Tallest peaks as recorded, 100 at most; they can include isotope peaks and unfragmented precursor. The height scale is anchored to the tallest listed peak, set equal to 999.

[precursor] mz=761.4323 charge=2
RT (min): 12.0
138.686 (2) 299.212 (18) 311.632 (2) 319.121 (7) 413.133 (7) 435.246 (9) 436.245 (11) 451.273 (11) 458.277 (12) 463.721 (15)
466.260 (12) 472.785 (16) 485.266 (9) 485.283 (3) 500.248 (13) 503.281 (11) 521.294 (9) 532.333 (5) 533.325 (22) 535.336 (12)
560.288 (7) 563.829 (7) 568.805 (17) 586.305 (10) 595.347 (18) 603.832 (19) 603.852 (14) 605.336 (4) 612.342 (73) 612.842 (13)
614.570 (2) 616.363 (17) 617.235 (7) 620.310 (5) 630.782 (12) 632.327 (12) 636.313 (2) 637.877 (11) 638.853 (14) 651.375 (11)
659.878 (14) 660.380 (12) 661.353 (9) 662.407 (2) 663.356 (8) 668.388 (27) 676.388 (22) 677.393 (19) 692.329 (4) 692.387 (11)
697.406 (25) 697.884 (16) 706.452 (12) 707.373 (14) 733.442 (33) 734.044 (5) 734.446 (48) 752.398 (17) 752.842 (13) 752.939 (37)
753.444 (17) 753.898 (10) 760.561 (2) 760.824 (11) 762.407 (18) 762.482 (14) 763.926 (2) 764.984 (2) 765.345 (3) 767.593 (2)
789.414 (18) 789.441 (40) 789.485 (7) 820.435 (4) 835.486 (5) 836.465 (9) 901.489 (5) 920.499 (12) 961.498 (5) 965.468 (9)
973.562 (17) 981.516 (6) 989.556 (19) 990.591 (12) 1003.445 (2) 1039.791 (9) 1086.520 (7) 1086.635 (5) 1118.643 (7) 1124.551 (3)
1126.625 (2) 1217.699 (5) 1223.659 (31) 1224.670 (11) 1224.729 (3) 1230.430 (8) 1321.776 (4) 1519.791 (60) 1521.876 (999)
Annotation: y6 692.39; y7 789.44; y9 989.56; y10 1126.63; y11 1223.66; y11++ 612.34; y12++ 676.39; b3 299.21; b5 533.33; b7 733.44; b10 1118.64; b11 1217.70; b12++ 659.88; y8-NH3++ 436.25; y11-NH3++ 603.83; b6-H2O 616.36; b12-NH3++ 651.38; parent-NH3++ 752.94; parent 1521.88; y11++ isotope 612.84; b12++ isotope 660.38; parent-NH3++ isotope 753.44; y11 isotope 1224.67
Sequences that fit:
* IGKPHTVPC(+57.02)KVTGK | 90%
PTMs: carbamidomethylation on C9; Calculated mass: 1520.8497 Da; Precursor error: +0.2 ppm; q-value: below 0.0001; Precursor neutral mass: 1520.850 Da; Stretches of unproven order: I1-G2, T6-V7, C9-K10, G13-K14

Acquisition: Sample organism: Arabidopsis thaliana. Conditions of this sample: material: seedlings; time: 10 days; extract: anti-GFP immunoprecipitation. The protease here was trypsin. Peptides were fragmented with CID and the spectra were recorded on timsTOF Pro.